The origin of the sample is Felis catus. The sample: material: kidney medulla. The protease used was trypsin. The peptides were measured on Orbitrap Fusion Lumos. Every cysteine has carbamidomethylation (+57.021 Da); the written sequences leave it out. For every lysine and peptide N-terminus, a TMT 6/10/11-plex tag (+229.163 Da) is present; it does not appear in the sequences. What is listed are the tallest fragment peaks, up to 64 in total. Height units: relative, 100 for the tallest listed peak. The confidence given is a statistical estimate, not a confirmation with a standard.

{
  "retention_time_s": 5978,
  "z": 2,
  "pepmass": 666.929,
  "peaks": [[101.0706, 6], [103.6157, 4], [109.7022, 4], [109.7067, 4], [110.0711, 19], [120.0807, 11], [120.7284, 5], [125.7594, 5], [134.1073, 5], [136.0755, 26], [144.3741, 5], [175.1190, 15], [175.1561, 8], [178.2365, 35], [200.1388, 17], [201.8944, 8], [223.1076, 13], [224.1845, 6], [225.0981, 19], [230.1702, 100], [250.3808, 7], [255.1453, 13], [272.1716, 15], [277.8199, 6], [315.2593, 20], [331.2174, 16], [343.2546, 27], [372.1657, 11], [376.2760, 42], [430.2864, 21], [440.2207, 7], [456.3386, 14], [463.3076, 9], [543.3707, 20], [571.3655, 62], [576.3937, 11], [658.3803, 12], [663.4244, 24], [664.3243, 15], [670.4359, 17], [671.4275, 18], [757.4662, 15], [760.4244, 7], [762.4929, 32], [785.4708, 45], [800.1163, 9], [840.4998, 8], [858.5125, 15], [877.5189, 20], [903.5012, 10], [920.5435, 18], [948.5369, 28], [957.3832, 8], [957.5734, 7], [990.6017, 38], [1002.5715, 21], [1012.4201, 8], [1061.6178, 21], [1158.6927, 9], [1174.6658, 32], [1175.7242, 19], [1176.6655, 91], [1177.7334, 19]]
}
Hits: {"IIDVSTVK": "very high"}
PTMs: only the fixed ones
Elemental formula: C55[13C]8H111N11[15N]2O17
Monoisotopic mass: 1331.8430 Da
Intensity explained: 40%
Bonds covered: 7 of 7
Neutral mass: 1331.843 Da
Order not shown by the fragments: none
Peak labels:
376.28: y1
576.39: y3
663.42: y4
762.49: y5
877.52: y6
990.60: y7
343.25: b1
456.34: b2
571.37: b3
670.44: b4
757.47: b5
858.51: b6
957.57: b7
840.50: b6-H2O
315.26: a1
543.37: a3
230.17: cleaved tag
Apparently also in the isolation window: TVLQNYLPR [z=2] - y1 175.12, y2 272.17, b2 430.29, b4 671.43, b5 785.47, y7 903.50, b6 948.54, y8 1002.57, b7 1061.62